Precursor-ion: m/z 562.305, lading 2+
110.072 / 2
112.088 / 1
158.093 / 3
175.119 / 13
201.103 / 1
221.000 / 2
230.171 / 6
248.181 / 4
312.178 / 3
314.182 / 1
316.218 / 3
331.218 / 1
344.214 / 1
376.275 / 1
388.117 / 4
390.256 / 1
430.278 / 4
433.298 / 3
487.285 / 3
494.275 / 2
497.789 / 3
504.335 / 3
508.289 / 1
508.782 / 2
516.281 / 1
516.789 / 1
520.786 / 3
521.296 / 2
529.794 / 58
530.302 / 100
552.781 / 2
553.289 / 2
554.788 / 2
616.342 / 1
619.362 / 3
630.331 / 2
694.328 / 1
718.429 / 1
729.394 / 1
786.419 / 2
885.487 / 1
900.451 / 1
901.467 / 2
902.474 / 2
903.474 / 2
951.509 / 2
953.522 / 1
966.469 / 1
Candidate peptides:
1. (tmt)-TSM(ox)EVGVR - fairly confident, 90%
Formula: C43[13C]4H83N12[15N]O16S; Calculated mass: 1122.5906 Da; Share of listed intensity explained: 53%; Bonds covered: 3 of 7; From protein: Acyl-CoA thioesterase (DQK91_03165, A0A6P1ZJ13); Taxon: Oceanidesulfovibrio marinus; Neutral mass: 1122.595 Da; Order not shown by the fragments: S2-E4, V5-V7
Fragment assignments:
175.119  y_1
430.278  y_4
331.218  b_1
694.328  b_4
158.093  y_1-NH3
314.182  y_3-NH3
729.394  y_7-CH4SO
630.331  b_4-CH4SO
786.419  b_6-CH4SO
885.487  b_7-CH4SO
390.256  a_2
530.302  precursor-CH4SO++
553.289  precursor-H2O++
112.088  imm R-NH3
230.171  whole tag

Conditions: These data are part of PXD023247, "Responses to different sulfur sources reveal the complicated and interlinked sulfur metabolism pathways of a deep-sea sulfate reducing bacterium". organism=Oceanidesulfovibrio marinus. Proteins were cut into peptides with trypsin. Fragmentation: HCD; instrument: Q Exactive Plus.